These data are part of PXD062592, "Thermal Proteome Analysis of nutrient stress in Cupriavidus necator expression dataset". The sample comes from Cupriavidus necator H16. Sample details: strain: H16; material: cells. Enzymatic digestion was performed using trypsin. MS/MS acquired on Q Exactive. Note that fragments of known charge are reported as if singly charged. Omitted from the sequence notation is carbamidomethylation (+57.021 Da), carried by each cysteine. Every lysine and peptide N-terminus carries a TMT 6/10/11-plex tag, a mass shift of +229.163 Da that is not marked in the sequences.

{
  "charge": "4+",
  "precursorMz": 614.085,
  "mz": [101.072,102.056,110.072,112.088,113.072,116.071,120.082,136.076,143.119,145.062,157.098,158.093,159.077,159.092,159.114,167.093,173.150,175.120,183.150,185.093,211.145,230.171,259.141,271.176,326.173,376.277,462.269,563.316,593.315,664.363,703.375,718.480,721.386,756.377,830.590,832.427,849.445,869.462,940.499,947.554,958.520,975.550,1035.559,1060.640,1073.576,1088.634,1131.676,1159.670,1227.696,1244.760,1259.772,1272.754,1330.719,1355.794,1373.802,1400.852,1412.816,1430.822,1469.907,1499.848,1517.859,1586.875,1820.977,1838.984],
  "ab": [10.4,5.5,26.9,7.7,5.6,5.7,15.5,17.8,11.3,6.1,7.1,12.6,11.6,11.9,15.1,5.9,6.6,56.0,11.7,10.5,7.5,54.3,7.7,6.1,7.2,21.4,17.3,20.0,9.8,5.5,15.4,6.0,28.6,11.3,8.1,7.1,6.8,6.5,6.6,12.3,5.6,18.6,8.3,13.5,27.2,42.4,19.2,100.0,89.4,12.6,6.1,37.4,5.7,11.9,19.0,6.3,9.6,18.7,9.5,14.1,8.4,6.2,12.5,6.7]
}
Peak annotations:
102.056: immonium E
112.088: immonium R-NH3
136.076: immonium Y
145.062: internal GS
158.093: y1-NH3
159.077: internal TG
175.120: y1
183.150: internal PI-CO
211.145: internal PI
230.171: intact tag
259.141: y2-NH3
462.269: y4
563.316: y5
664.363: y6
703.375: y7-H2O
721.386: y7
849.445: y9
947.554: a6
958.520: b6-NH3
975.550: b6
1060.640: a7
1088.634: b7
1131.676: a8
1159.670: b8
1244.760: a9
1272.754: b9
1355.794: b10-H2O
1373.802: b10
1412.816: b11-H2O
1430.822: b11
1499.848: b12-H2O
1517.859: b12
1586.875: b13-H2O
Likeliest peptide: SERYPIIAITGSSGAGTTSVTR
Confidence: high
Formula: C102[13C]4H178N29[15N]O36 | Calculated monoisotopic mass: 2452.3125 Da | Backbone bonds with an ion: 13 of 21 | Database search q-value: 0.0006 | Protein: Phosphoribulokinase, plasmid (cfxP, P19924) | Position in protein: 2-23 | Protein's organism: Cupriavidus necator | Observed mass: 2452.311 Da | Order not shown by the fragments: S1-I6, G14-A15, S19-T21